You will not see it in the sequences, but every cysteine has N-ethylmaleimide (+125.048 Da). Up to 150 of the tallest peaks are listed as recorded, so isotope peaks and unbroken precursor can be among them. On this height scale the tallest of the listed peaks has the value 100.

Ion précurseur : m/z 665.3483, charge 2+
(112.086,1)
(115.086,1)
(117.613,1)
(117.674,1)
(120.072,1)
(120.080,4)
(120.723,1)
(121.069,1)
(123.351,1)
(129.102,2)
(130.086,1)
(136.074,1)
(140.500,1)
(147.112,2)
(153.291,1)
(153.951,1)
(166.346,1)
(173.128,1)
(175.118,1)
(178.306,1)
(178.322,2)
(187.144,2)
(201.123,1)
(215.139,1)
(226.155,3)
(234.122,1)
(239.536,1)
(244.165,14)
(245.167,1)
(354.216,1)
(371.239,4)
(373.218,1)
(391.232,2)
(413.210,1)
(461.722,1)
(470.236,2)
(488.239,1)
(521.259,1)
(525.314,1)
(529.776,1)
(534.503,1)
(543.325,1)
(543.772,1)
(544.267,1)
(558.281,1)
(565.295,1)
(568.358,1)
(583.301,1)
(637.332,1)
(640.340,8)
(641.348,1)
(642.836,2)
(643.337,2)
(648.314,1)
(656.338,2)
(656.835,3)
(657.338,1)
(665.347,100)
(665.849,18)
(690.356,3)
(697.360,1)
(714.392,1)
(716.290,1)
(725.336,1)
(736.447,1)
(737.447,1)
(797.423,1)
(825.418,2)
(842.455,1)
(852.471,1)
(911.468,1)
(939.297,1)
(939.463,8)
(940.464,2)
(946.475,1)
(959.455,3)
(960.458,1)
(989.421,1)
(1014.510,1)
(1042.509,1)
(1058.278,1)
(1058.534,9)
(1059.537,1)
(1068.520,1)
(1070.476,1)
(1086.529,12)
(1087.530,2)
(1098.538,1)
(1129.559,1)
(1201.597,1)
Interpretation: TIRPGDGQNFPK, high
Modifications: none
Chemical formula: C58H92N18O18
Theoretical neutral mass: 1328.6837 Da
Precursor mass error: -1.2 ppm
Termini: one end was not made by the enzyme
Assigned peaks: 665.347 (prec^2+), 665.849 (prec^2+ isotope), 244.165 (y2), 1086.529 (b10), 1058.534 (a10), 939.463 (b9), 640.340 (b6), 120.080 (imm. F), 371.239 (b3), 690.356 (y6), 959.455 (y9), 226.155 (y2-H2O), 656.835 (prec-NH3^2+), 187.144 (a2), 825.418 (b8), 1087.530 (b10 isotope), 147.112 (y1), 391.232 (y3), 129.102 (y1-H2O), 470.236 (b9^2+), 656.338 (prec-H2O^2+), 940.464 (b9 isotope), 1059.537 (a10 isotope), 543.772 (b10^2+), 911.468 (a9), 960.458 (y9 isotope), 657.338 (prec-NH3^2+ isotope), 641.348 (b6 isotope), 558.281 (y10^2+), 130.086 (y1-NH3), 697.360 (b7), 413.210 (b8^2+), 215.139 (b2), 245.167 (y2 isotope), 1098.538 (y10-NH3), 1068.520 (b10-H2O), 797.423 (a8), 525.314 (b5), 354.216 (b3-NH3), 461.722 (b9-NH3^2+), 112.086 (imm. R-NH3)

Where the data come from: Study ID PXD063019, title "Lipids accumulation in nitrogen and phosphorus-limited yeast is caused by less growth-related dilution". Species in the dataset: Yarrowia lipolytica and Rhodotorula toruloides. The digesting enzyme was trypsin. Ions fragmented via HCD.